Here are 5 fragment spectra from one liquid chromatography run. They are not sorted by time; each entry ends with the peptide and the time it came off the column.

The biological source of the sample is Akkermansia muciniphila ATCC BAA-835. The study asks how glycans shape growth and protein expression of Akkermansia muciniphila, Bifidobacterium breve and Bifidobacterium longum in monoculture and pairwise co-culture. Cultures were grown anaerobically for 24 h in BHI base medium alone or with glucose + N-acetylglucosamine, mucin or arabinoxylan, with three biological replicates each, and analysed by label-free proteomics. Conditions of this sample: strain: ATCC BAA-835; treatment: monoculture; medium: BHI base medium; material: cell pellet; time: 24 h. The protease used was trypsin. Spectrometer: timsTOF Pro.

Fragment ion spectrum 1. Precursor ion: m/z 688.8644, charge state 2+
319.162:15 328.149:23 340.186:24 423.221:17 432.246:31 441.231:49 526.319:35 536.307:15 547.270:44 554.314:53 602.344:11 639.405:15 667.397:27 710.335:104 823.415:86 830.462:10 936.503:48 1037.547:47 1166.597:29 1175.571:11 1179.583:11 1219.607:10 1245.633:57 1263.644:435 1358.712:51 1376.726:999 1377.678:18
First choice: LPETLLYDLDGK
Match confidence: high
Also possible: nothing close
Peaks accounted for:
319.16: y3
328.15: int. PET
340.19: b3
423.22: b4-H2O
432.25: y4
441.23: b4
526.32: a5
536.31: b5-H2O
547.27: y5
554.31: b5
639.41: a6
667.40: b6
710.34: y6
823.42: y7
830.46: b7
936.50: y8
1037.55: y9
1166.60: y10
1245.63: y11-H2O
1263.64: y11
1376.73: prec
Elution time: 21.1 minutes

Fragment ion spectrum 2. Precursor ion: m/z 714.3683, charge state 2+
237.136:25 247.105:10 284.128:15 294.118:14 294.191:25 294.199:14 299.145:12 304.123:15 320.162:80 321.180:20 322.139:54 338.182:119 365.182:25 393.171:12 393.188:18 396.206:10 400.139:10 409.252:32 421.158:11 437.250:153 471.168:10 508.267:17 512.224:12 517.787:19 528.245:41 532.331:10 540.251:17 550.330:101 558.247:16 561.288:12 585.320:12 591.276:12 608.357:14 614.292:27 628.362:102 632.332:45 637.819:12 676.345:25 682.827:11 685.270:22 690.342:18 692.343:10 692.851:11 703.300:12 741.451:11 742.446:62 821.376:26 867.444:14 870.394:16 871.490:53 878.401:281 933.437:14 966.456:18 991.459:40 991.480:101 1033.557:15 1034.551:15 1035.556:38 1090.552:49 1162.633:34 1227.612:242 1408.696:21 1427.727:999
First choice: SLHVLGMESLADR
Match confidence: high
Also possible: nothing close
Peaks accounted for:
338.18: b3
409.25: a4
437.25: b4
532.33: b5-H2O
550.33: b5
561.29: y5
690.34: y6
821.38: y7
867.44: b8
878.40: y8
991.48: y9
1090.55: y10
1227.61: y11
1427.73: prec
Elution time: 17.2 minutes

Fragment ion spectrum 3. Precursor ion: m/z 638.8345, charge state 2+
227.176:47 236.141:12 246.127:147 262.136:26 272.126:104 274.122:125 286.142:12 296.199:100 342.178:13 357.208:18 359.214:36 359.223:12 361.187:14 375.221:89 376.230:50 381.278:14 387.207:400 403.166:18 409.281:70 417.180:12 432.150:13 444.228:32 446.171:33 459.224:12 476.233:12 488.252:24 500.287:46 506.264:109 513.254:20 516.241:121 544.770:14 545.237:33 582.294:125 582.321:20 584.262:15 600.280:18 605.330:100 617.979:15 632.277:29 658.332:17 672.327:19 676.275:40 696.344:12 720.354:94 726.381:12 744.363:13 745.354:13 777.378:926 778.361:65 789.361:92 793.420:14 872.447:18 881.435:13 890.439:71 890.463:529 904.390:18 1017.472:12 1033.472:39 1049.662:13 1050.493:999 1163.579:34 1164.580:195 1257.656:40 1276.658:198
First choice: ILC(cam)IGDVMLDK
Match confidence: high
Also possible: nothing close
Peaks accounted for:
227.18: b2
246.13: int. LC(cam)-CO
262.14: y2
272.13: int. GDV
274.12: int. LC(cam)
357.21: y3-H2O
359.21: a3
375.22: y3
387.21: b3
403.17: int. GDVM
444.23: int. LC(cam)IG
446.17: int. C(cam)IGD
459.22: int. DVML
488.25: y4-H2O
500.29: b4
506.26: y4
582.29: y10²⁺
605.33: y5
672.33: b6
720.35: y6
777.38: y7
872.45: y8-H2O
890.46: y8
1033.47: y9-NH3
1050.49: y9
1163.58: y10
1276.66: prec
Elution time: 21.3 minutes

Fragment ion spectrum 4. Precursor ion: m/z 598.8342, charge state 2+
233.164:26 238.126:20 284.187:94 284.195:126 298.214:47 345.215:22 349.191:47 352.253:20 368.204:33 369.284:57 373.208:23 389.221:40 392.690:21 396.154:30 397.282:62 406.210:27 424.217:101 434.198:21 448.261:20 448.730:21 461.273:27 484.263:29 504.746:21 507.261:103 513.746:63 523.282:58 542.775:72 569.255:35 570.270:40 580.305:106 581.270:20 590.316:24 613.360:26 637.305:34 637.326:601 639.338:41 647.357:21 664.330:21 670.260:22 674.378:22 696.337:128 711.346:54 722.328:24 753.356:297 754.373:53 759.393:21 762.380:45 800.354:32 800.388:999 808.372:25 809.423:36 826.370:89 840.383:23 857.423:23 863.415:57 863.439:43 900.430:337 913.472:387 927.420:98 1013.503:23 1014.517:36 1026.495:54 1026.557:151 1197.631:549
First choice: VALLYGGVGYGK
Match confidence: high
Also possible: nothing close
Peaks accounted for:
284.20: b3
369.28: a4
397.28: b4
424.22: y4
448.73: y9-NH3²⁺
461.27: int. ALLY
523.28: y5
580.31: y6
590.32: prec-NH3²⁺
637.33: y7
674.38: b7
800.39: y8
913.47: y9
1026.56: y10
Probably co-isolated: TAVTDIEM(ox)FR (2+, m/z 599.79): b4 373.21, y5 711.35, y6 826.37, y7 927.42
Elution time: 17.6 minutes

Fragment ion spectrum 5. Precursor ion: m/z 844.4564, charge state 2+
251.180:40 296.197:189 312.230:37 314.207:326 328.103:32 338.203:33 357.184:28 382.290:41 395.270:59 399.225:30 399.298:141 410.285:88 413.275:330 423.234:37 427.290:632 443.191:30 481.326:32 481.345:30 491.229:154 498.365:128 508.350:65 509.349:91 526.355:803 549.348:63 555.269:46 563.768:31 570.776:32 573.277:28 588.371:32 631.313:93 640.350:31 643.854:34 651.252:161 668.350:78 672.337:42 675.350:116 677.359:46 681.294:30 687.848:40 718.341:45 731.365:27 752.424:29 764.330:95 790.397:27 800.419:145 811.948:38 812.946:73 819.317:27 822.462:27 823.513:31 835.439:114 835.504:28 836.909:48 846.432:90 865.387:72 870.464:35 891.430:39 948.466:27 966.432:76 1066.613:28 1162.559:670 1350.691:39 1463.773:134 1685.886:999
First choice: LTVIVPVTTLC(cam)PC(cam)SK
Match confidence: high
Also possible: nothing close
Peaks accounted for:
296.20: b3-H2O
314.21: b3
413.28: int. TVIV
427.29: b4
491.23: y4
498.37: a5
508.35: b5-H2O
526.36: b5
573.28: y10-NH3²⁺
631.31: y11²⁺
651.25: y5
672.34: int. PVTTLC(cam)
687.85: y12²⁺
764.33: y6
823.51: b8
835.44: prec-H2O²⁺
865.39: y7
966.43: y8
1162.56: y10
Elution time: 21.4 minutes